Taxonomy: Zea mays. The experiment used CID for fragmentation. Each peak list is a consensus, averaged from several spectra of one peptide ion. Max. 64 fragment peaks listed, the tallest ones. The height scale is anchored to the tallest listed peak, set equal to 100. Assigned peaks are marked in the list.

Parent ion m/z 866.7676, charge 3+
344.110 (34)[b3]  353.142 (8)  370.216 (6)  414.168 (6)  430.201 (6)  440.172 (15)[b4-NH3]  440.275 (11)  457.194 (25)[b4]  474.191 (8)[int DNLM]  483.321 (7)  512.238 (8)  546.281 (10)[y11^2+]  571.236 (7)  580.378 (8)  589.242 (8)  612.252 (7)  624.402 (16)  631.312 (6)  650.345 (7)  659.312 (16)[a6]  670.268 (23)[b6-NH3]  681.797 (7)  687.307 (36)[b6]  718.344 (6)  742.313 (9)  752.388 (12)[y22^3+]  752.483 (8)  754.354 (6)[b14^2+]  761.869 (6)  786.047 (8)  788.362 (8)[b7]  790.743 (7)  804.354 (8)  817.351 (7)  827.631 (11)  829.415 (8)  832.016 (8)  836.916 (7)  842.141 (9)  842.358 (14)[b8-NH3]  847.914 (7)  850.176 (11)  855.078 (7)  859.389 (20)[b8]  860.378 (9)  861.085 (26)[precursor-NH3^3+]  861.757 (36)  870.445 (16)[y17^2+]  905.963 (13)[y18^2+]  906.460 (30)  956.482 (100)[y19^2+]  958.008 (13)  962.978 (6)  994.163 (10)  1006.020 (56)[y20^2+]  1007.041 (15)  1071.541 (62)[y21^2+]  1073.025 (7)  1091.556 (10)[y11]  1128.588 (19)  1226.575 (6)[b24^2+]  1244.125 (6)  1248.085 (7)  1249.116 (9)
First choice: NDNLMVTAPDVSHIPFHGHAAGVAK - 0.90
Molecular formula: C114H176N34O34S